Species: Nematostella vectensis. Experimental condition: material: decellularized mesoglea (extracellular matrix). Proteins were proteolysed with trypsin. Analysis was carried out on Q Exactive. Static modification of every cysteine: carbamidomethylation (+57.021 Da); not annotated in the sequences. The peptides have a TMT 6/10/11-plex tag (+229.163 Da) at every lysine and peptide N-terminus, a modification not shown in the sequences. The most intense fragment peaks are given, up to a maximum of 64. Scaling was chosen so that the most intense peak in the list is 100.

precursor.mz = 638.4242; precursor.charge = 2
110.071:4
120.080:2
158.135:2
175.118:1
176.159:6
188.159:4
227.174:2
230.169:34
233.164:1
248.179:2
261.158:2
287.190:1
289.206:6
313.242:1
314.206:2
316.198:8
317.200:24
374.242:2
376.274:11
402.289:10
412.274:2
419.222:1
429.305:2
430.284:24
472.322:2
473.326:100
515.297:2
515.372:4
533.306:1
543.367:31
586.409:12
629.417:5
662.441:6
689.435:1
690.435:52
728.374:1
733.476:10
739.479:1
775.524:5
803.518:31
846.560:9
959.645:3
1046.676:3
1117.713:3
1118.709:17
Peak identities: 376.27 (y1 +K); 473.33 (y2 +P); 586.41 (y3 +I); 733.48 (y4 +F); 846.56 (y5 +L); 959.65 (y6 +I); 317.20 (b1 +S); 430.28 (b2 +I); 543.37 (b3 +L); 690.44 (b4 +F); 803.52 (b5 +I); 412.27 (b2-H2O); 289.21 (a1); 402.29 (a2); 515.37 (a3); 662.44 (a4); 775.52 (a5); 629.42 (p-H2O^2); 227.17 (int IL); 233.16 (int LF-CO); 261.16 (int LF); 374.24 (int ILF); 120.08 (imm F); 230.17 (whole tag)
Rank 1: SILFIPK
How sure: 0.99
Chemical formula: C57[13C]8H108N10[15N]2O13
Precursor mass error: -2.3 ppm
Explained intensity: 86%
Backbone bonds with an ion: 6 of 6
Taxon: Nematostella vectensis
Observed mass: 1274.834 Da